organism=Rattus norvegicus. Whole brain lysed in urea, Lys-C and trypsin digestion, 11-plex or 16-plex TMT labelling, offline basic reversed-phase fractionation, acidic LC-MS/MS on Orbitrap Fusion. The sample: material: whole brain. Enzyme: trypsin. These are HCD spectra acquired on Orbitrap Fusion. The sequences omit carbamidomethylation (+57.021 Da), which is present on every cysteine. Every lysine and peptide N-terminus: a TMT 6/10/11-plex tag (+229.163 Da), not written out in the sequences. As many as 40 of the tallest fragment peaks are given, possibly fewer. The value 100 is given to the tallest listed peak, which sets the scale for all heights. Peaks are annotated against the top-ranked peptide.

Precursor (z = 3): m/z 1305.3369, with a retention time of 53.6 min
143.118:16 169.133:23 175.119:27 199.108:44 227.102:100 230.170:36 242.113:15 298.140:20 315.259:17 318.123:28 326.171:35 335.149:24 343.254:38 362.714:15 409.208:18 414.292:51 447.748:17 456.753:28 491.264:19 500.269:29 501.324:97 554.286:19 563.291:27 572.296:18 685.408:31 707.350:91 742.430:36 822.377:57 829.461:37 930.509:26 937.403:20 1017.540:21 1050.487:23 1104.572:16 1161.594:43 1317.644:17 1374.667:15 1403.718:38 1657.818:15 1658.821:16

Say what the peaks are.
175.119 is y1 | 199.108 is int(PE-28) | 227.102 is int(PE) | 230.170 is intact tag | 242.113 is int(PSG) | 298.140 is int(APE) | 315.259 is a1 | 318.123 is y2-17 | 326.171 is int(PEV) | 335.149 is y2 | 343.254 is b1 | 414.292 is b2 | 501.324 is b3 | 685.408 is b5 | 707.350 is y6 | 742.430 is b6 | 822.377 is y7 | 829.461 is b7 | 930.509 is b8 | 937.403 is y8 | 1017.540 is b9 | 1050.487 is y9 | 1104.572 is b10 | 1161.594 is b11 | 1317.644 is y12 | 1374.667 is y13 | 1403.718 is b13 | 1657.818 is y16 | 1658.821 is y34^2+

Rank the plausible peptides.
LASPSGSTSSGLEVVAPEVTSAPVSGPGILDDSATICR
Conf.: 0.99
Close rivals: none

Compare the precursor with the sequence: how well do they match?
m/z (calc) = 1305.3349; error = +1.5 ppm.